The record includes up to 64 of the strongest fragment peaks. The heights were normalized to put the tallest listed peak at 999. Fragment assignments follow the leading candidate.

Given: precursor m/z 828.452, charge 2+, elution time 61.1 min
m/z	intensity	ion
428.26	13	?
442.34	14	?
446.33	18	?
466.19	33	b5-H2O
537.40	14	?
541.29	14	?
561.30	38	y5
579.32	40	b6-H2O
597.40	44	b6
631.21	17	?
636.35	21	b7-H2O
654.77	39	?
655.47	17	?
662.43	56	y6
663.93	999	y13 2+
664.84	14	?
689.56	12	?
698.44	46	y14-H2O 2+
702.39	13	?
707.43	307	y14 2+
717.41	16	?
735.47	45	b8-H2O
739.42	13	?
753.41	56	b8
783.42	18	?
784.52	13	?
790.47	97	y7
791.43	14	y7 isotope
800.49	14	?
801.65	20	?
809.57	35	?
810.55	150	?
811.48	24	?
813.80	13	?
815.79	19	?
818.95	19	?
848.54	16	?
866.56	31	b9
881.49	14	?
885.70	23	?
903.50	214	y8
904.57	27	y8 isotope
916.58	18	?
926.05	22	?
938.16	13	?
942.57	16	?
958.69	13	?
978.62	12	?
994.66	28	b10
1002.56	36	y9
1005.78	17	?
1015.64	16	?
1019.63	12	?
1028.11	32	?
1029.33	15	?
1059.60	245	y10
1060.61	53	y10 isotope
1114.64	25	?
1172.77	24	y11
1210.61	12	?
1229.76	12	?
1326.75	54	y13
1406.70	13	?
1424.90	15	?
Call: ELSPGLGVIQTDLTGR
Certainty: confident
Could also be: nothing close
Share of listed intensity explained: 75%
Bond coverage: 9 of 15
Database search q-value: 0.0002
Neutral mass: 1654.889 Da
Order not shown by the fragments: E1-L2, P4-G5, D12-R16

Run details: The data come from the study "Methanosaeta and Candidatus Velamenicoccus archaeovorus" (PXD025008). Sample conditions: run type: fraction series; organism: Methanosaeta and Candidatus Velamenicoccus archaeovorus (enrichment culture); material: cells; medium: methanogenic medium with limonene as carbon source; extract: 10 000 S pellet (10kS cells); fraction: gel slice 02. The protease used was trypsin. Run on LTQ Orbitrap Velos, fragmented with CID. Fragment m/z values are accurate only to about 0.5.